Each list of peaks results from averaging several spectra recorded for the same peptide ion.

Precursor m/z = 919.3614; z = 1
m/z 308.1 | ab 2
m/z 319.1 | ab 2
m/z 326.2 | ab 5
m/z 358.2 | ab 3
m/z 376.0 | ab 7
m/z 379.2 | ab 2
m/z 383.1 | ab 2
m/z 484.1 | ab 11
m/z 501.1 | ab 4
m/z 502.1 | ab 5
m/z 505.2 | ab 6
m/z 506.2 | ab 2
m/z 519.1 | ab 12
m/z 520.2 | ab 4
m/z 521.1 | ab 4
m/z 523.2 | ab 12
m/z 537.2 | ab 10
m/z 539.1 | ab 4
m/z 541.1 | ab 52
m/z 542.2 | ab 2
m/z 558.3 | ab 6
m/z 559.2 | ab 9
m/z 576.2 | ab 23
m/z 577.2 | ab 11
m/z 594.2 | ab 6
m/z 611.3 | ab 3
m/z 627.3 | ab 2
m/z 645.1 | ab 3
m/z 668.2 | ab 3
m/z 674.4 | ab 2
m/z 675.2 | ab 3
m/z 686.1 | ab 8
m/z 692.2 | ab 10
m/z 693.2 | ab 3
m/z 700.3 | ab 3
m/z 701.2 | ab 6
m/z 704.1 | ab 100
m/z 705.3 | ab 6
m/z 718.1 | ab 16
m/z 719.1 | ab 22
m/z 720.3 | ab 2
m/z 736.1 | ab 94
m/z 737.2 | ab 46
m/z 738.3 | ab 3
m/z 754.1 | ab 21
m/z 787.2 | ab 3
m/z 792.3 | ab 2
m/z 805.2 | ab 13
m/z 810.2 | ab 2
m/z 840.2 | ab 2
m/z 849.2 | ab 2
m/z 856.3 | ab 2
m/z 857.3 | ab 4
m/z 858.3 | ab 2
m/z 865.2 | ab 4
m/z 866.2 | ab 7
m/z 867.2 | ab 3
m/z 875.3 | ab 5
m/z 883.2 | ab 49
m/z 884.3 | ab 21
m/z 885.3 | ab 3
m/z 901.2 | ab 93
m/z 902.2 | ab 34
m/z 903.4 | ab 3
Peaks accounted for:
- 484.1: y4
- 519.1: b5-H2O
- 520.2: b5-H2O isotope
- 523.2: y5-H2O
- 537.2: b5
- 541.1: y5
- 542.2: y5 isotope
- 576.2: b6-H2O
- 577.2: b6-H2O isotope
- 686.1: y6-H2O
- 704.1: y6
- 736.1: b7-H2O
- 737.2: b7-H2O isotope
- 754.1: b7
- 805.2: y7
- 901.2: precursor-H2O
Proposed peptide: NTYGTGC(+57.02)F
P(correct): 99%
Molecular formula: C39H54N10O14S
Theoretical neutral mass: 918.3542 Da
Intensity explained: 63%
Bond coverage: 6 of 7
Protein match: Glycerol kinase (glpK, P0A6F3)
Organism: Escherichia coli
Residues the ladder does not order: G6-C7

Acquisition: The sample under study is from Escherichia coli. Fragmentation was done with CID. Fragments were measured at unit resolution, so match them within 0.5 m/z.